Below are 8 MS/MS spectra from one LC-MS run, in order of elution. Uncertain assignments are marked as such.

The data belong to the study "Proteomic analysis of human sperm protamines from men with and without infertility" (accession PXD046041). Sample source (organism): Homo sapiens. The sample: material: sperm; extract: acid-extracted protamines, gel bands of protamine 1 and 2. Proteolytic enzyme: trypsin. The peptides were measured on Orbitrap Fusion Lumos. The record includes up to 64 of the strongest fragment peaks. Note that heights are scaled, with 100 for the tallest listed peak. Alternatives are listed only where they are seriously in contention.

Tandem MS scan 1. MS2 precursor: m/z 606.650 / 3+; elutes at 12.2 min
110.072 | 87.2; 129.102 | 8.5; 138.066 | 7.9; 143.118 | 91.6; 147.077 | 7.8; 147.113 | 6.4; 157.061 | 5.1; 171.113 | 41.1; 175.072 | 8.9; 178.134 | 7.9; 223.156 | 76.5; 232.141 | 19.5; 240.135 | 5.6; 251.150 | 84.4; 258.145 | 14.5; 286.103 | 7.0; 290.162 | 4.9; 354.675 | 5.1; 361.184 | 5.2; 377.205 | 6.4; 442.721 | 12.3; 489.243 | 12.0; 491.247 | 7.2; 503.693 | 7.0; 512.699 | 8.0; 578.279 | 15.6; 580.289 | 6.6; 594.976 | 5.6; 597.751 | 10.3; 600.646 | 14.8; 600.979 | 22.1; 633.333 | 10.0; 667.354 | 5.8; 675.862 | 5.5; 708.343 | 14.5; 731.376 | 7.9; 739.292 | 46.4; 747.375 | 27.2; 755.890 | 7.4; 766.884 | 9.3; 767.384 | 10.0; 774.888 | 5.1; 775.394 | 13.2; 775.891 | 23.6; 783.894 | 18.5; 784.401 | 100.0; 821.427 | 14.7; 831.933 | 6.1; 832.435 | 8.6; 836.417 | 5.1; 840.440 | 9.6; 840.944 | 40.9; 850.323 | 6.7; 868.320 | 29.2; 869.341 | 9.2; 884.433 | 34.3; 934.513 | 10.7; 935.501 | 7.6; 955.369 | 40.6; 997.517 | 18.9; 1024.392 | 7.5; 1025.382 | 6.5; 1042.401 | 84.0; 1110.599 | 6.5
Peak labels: 232.141 = y2, 361.184 = y3, 489.243 = y4, 731.376 = y6, 884.433 = y7, 442.721 = y7^2, 997.517 = y8, 1110.599 = y9, 755.890 = y13^2, 784.401 = y14^2, 840.944 = y15^2, 251.150 = b2, 580.289 = b6, 708.343 = b7, 354.675 = b7^2, 821.427 = b8, 934.513 = b9, 747.375 = y13-NH3^2, 775.394 = y14-H2O^2, 775.891 = y14-NH3^2, 831.933 = y15-H2O^2, 832.435 = y15-NH3^2, 290.162 = b3-H2O, 223.156 = a2, 600.646 = p-H2O^3, 600.979 = p-NH3^3, 143.118 = internal LG-CO, 171.113 = internal LG, 110.072 = imm(H)
Match: HLGGSQQLLH[+15.9949]NKQEGR
Probability: 35%
Other contenders: other (65%)

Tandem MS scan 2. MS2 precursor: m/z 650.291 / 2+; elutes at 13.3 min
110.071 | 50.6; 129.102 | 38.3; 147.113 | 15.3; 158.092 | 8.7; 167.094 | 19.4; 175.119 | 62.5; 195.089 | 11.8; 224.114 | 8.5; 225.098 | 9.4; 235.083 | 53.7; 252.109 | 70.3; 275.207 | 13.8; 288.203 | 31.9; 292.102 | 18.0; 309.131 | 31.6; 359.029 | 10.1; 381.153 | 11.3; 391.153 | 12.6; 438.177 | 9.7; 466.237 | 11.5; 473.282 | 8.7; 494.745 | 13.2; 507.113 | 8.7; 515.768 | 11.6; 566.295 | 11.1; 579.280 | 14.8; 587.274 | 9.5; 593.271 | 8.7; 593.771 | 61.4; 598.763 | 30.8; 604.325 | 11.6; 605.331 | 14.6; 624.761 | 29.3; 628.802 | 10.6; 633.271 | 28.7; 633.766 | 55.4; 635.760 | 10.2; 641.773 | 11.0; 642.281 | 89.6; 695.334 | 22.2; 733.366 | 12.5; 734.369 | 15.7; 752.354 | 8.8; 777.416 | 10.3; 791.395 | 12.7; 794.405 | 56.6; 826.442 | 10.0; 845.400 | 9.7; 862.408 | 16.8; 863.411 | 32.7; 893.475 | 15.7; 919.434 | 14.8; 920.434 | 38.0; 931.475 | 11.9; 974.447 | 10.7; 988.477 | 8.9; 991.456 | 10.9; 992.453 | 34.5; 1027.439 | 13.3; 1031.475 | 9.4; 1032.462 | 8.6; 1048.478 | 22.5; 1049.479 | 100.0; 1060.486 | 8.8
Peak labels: 175.119 = y1, 288.203 = y2, 473.282 = y4, 604.325 = y5, 733.366 = y6, 919.434 = y7, 1048.478 = y8, 593.271 = y9^2, 252.109 = b2, 381.153 = b3, 158.092 = y1-NH3, 235.083 = b2-NH3, 224.114 = a2, 641.773 = p-NH3^2, 110.071 = imm(H)
Match: NHEE[+57.0215]EMNALR
Probability: 40%
Other contenders: NHE[+57.0215]EEMNALR (30%); other (30%)
Localization is not certain.

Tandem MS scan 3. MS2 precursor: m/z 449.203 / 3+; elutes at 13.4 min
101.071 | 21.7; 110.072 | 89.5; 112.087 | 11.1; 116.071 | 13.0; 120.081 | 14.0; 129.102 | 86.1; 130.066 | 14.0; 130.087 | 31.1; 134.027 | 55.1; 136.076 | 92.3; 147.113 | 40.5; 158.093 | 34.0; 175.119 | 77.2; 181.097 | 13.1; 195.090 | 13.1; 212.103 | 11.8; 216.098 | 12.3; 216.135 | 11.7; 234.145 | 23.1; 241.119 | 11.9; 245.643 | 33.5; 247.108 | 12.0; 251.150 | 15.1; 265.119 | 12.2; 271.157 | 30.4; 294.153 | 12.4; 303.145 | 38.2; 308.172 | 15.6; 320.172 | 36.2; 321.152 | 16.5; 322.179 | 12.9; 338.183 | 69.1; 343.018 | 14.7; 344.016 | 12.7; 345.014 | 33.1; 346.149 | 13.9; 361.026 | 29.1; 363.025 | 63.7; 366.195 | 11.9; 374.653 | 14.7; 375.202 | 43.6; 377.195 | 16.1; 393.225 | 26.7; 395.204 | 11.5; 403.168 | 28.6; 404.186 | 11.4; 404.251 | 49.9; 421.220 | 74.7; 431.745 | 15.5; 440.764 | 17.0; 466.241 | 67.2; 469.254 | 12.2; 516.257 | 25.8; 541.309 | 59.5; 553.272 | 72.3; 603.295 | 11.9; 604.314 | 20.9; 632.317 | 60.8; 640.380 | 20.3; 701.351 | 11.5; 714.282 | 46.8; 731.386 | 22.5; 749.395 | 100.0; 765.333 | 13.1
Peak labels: 175.119 = y1, 338.183 = y2, 714.282 = y5, 320.172 = b2, 421.220 = b3, 632.317 = b5, 158.093 = y1-NH3, 303.145 = b2-NH3, 393.225 = a3, 469.254 = internal RTPN, 112.087 = imm(R-NH3), 136.076 = imm(Y)
Match: YRTPNC[+57.0215]SQ[+0.9840]YR
Probability: 65%
Other contenders: YRTPN[+0.9840]C[+57.0215]SQYR (25%)
Localization is not certain.

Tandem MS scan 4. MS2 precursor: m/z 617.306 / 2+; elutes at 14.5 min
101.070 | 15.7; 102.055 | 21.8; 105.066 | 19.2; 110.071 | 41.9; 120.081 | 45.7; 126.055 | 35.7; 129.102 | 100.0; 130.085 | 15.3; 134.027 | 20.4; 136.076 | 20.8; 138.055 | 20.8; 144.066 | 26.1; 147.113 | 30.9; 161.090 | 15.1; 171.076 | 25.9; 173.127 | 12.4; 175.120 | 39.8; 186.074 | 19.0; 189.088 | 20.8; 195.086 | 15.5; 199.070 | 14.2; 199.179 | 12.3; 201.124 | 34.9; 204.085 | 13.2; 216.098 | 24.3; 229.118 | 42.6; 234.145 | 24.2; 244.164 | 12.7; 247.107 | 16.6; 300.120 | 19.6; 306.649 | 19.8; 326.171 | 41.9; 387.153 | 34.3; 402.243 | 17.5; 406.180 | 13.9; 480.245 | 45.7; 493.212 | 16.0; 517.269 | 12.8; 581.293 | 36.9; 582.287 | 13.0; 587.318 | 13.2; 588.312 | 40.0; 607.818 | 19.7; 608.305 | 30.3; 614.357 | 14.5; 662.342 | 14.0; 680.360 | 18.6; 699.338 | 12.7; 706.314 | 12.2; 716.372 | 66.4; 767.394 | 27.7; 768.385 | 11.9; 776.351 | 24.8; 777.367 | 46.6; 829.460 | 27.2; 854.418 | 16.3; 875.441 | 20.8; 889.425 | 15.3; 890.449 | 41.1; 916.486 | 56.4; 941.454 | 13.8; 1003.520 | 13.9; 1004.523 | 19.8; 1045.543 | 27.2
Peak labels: 175.120 = y1, 402.243 = y3, 517.269 = y4, 588.312 = y5, 716.372 = y6, 829.460 = y7, 916.486 = y8, 1045.543 = y9, 189.088 = b2, 171.076 = b2-H2O, 300.120 = b3-H2O, 387.153 = b4-H2O, 699.338 = b7-H2O, 161.090 = a2, 608.305 = p-H2O^2, 101.070 = imm(Q), 102.055 = imm(E)
Match: STESLQAN[+0.9840]VQR
Probability: 80%
Other contenders: STESLQANVQ[+0.9840]R (15%)
Localization is not certain.

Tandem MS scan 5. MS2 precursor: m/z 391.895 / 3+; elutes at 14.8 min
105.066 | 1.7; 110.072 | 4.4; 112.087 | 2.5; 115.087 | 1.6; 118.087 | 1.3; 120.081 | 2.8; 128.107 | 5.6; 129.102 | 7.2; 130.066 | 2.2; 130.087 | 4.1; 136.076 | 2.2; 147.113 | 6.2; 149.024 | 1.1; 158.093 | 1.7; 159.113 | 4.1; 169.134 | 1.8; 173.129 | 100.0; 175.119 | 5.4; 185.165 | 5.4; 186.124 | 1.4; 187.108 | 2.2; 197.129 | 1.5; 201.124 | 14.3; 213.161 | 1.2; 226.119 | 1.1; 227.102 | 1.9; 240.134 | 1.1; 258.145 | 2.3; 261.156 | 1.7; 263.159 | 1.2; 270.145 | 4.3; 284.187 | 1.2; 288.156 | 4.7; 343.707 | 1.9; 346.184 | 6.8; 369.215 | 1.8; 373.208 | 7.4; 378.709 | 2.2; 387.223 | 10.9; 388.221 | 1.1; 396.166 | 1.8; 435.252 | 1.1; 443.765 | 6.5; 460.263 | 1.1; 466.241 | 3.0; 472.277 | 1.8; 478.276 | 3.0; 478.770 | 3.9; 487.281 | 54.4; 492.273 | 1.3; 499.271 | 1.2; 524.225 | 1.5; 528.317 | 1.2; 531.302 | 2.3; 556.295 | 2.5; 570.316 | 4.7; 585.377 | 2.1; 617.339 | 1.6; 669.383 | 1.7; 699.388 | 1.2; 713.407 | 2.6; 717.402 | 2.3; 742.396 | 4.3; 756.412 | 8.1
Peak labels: 288.156 = y3, 472.277 = y5, 201.124 = b2, 270.145 = y3-H2O, 173.129 = a2, 373.208 = internal TLSA
Match: ISLSTLSAIATP
Probability: 30%
Other contenders: other (70%)

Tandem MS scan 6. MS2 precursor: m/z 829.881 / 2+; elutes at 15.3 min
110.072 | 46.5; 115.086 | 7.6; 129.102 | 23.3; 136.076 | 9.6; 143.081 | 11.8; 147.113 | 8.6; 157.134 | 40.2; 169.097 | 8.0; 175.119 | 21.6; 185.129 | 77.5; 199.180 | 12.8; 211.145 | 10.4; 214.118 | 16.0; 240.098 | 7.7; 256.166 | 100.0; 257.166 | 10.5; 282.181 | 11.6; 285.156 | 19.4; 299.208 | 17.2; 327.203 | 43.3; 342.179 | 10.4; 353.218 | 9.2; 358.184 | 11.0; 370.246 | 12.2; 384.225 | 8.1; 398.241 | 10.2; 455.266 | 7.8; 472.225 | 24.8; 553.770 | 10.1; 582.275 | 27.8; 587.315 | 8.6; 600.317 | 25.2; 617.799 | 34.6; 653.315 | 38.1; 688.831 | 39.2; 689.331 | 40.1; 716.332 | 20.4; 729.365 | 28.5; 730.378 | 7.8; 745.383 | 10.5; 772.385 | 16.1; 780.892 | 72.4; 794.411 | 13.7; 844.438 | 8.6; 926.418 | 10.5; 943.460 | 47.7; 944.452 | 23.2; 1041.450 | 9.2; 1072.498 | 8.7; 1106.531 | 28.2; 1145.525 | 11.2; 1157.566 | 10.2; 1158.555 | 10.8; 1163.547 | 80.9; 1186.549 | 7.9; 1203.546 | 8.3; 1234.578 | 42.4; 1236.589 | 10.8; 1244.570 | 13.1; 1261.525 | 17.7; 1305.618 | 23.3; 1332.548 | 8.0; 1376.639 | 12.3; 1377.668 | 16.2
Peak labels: 175.119 = y1, 926.418 = y7, 1041.450 = y8, 1261.525 = y10, 1332.548 = y11, 185.129 = b2, 256.166 = b3, 327.203 = b4, 398.241 = b5, 455.266 = b6, 358.184 = y3-H3PO4, 472.225 = y4-H3PO4, 729.365 = y6-H3PO4, 1106.531 = y9-H3PO4, 553.770 = y9-H3PO4^2, 1163.547 = y10-H3PO4, 582.275 = y10-H3PO4^2, 1234.578 = y11-H3PO4, 617.799 = y11-H3PO4^2, 1305.618 = y12-H3PO4, 653.315 = y12-H3PO4^2, 1376.639 = y13-H3PO4, 688.831 = y13-H3PO4^2, 745.383 = y14-H3PO4^2, 600.317 = b7-H2O, 943.460 = b10-H2O, 157.134 = a2, 299.208 = a4, 370.246 = a5, 780.892 = p-H3PO4^2, 115.086 = internal AA-CO, 143.081 = internal AA, 214.118 = internal AAA, 136.076 = imm(Y), 689.331 = y13-H3PO4^2 iso1
Match: ALAAAGYDVEKNNS[+79.9663]R
Probability: 98%
PTMs: phosphorylation on S14
Chemical formula: C66H108N21O27P
Calculated monoisotopic mass: 1657.7461 Da
Bond coverage: 8 of 14
Stretches of unproven order: A1-L2, V9-S14

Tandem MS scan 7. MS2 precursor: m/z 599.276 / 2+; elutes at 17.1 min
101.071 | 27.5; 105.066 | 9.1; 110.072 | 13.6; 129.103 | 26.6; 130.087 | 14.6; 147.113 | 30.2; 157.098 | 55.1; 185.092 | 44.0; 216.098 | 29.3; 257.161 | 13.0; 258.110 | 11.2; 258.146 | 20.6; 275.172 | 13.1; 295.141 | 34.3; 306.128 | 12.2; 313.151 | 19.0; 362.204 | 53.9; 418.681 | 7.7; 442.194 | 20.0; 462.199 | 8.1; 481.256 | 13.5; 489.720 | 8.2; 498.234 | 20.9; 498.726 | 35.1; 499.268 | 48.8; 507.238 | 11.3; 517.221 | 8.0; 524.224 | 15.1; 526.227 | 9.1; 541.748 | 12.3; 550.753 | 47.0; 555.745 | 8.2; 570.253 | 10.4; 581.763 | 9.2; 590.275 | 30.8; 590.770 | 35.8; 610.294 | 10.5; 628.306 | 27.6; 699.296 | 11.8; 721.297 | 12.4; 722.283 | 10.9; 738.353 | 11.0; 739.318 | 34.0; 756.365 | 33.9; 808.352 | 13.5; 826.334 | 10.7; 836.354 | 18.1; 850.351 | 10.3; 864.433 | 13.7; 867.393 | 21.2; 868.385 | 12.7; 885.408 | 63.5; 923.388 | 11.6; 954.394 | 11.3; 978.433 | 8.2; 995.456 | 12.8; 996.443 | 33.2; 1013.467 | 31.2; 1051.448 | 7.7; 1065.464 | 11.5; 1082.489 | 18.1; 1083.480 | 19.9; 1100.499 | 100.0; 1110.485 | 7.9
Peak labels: 147.113 = y1, 275.172 = y2, 362.204 = y3, 499.268 = y4, 628.306 = y5, 756.365 = y6, 885.408 = y7, 1013.467 = y8, 507.238 = y8^2, 1100.499 = y9, 550.753 = y9^2, 185.092 = b2, 313.151 = b3, 442.194 = b4, 570.253 = b5, 699.296 = b6, 836.354 = b7, 418.681 = b7^2, 923.388 = b8, 462.199 = b8^2, 1051.448 = b9, 526.227 = b9^2, 129.103 = y1-H2O, 130.087 = y1-NH3, 257.161 = y2-H2O, 258.146 = y2-NH3, 481.256 = y4-H2O, 610.294 = y5-H2O, 738.353 = y6-H2O, 867.393 = y7-H2O, 868.385 = y7-NH3, 995.456 = y8-H2O, 996.443 = y8-NH3, 498.234 = y8-H2O^2, 498.726 = y8-NH3^2, 1082.489 = y9-H2O, 1083.480 = y9-NH3, 541.748 = y9-H2O^2, 295.141 = b3-H2O, 517.221 = b9-H2O^2, 157.098 = a2, 590.275 = p-H2O^2, 590.770 = p-NH3^2, 216.098 = internal SQ, 258.110 = internal QE, 101.071 = imm(Q), 110.072 = imm(H)
Match: PSQEQEHSQK
Probability: 99%
PTMs: none
Chemical formula: C48H76N16O20
Calculated monoisotopic mass: 1196.5422 Da
Bond coverage: 9 of 9
Stretches of unproven order: none

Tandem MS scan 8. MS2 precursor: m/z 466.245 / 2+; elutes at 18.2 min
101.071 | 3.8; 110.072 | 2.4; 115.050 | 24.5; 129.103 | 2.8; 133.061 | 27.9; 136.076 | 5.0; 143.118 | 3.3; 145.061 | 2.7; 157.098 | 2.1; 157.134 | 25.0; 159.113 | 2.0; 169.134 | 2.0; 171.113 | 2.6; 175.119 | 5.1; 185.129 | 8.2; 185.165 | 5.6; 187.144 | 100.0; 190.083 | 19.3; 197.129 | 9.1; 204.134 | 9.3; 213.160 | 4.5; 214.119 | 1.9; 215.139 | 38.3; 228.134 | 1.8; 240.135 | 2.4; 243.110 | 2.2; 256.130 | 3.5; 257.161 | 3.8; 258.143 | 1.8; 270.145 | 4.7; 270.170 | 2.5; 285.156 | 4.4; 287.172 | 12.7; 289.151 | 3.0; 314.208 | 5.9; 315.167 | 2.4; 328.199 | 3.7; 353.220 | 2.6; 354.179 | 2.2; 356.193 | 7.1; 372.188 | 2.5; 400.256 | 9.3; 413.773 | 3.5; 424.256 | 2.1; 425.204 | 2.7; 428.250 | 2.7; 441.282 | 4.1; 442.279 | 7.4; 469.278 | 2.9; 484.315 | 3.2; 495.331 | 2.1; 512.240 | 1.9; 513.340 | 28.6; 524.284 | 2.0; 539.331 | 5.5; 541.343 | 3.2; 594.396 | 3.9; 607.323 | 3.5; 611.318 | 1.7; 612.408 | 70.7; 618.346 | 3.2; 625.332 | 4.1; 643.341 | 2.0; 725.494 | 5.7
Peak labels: 133.061 = y2, 190.083 = y3, 289.151 = y4, 185.129 = b2, 356.193 = b5, 469.278 = b6, 643.341 = b8, 115.050 = y2-H2O, 625.332 = b8-H2O, 157.134 = a2, 328.199 = a5, 441.282 = a6
Match: AIGGGLSSVGGG
Probability: 99%
PTMs: none
Chemical formula: C38H66N12O15
Calculated monoisotopic mass: 930.4771 Da
Bond coverage: 6 of 11
Stretches of unproven order: A1-I2